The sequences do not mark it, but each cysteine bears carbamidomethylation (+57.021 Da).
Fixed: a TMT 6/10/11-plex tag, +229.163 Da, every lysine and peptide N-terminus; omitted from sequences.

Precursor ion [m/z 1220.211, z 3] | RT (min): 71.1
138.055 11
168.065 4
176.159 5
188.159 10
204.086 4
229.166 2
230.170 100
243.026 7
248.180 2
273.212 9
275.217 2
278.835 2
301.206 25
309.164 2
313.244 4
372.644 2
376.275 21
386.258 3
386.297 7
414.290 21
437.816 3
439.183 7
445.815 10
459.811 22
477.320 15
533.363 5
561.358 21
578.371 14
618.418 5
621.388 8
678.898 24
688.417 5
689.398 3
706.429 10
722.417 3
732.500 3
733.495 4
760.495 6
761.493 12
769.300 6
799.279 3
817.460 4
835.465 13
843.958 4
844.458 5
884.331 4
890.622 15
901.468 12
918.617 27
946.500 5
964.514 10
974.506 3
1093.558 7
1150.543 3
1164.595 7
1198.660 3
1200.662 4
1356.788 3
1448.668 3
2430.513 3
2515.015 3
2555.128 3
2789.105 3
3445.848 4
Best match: ALFKPPEDSQDDES(ph)DS(ph)DAEEEQTTK (prob. 0.99)
Modifications: phosphorylation on S14 and phosphorylation on S16; Molecular formula: C139[13C]12H237N32[15N]3O65P2; Calculated monoisotopic mass: 3657.6105 Da; Bond coverage: 17 of 24; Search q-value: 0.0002; From protein: THO complex subunit 5 (THOC5, Q13769); Organism: Homo sapiens
Matched peaks: {"tag ion": 230.170, "b4+": 918.617, "b1+": 301.206, "b8++": 678.898, "b4++": 459.811, "b2+": 414.290, "y1+": 376.275, "b3+": 561.358, "a4+": 890.622, "y2+": 477.320, "y3+": 578.371, "y5+": 835.465, "b12++": 901.468, "y4+": 706.429, "y6+": 964.514, "a1+": 273.212, "b7++": 621.388, "y7+": 1093.558, "a2+": 386.297, "internal PPED": 439.183, "y8+": 1164.595, "internal LFK": 618.418, "b11++ M+1": 844.458, "y4-H2O+": 688.417, "y6-H2O+": 946.500, "a3+": 533.363, "b11++": 843.958, "y5-H2O+": 817.460, "b8+": 1356.788, "b9++": 722.417, "y4-NH3+": 689.398}

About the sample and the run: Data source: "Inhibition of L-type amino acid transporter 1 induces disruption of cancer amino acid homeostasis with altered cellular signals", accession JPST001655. The specimen is from Homo sapiens. Recorded for this sample: material: biliary tract cancer cells; strain: KKU-213; time: 30 min; extract: Fe(III)-IMAC phosphopeptide enrichment. Proteolytic enzyme: trypsin. Instrument used: Q Exactive.